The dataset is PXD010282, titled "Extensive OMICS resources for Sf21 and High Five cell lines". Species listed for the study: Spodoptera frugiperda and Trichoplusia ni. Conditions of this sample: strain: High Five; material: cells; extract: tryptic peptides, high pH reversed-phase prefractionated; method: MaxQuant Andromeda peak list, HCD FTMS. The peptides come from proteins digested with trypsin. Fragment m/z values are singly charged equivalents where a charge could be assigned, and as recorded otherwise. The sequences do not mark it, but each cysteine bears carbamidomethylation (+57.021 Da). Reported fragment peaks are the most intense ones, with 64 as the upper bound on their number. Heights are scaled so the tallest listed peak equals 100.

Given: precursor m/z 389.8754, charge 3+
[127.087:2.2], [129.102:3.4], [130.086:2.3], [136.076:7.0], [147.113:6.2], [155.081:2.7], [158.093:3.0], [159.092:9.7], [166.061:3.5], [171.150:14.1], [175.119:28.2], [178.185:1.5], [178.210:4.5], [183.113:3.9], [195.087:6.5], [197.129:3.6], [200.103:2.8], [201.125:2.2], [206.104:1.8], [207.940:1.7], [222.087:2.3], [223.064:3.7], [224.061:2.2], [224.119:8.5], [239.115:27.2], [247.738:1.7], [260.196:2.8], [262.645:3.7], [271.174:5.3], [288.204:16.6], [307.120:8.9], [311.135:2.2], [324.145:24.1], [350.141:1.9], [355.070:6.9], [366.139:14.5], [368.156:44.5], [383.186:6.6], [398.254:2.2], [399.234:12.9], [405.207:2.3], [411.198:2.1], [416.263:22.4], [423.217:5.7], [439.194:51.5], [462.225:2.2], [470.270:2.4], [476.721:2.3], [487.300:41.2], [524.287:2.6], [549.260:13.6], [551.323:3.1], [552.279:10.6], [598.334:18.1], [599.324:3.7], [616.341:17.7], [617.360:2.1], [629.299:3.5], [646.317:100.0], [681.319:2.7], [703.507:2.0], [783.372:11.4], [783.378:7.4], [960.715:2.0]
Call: THEAIEAQIR
How sure: very high
Theoretical neutral mass: 1166.6044 Da | Precursor error: -0.0 ppm | Bonds covered: 8 of 9 | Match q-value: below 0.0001 | Order not fixed by the main ion series: T1-H2
Peak annotations: y1-NH3 at 158.093 | y1 at 175.119 | AQ internal at 200.103 | b2 at 239.115 | y2-NH3 at 271.174 | y2 at 288.204 | b3 at 368.156 | y3-H2O at 398.254 | y3-NH3 at 399.234 | a4 at 411.198 | y3 at 416.263 | b4 at 439.194 | y4-NH3 at 470.270 | y4 at 487.300 | a5 at 524.287 | b5 at 552.279 | y5-H2O at 598.334 | y5 at 616.341 | b6 at 681.319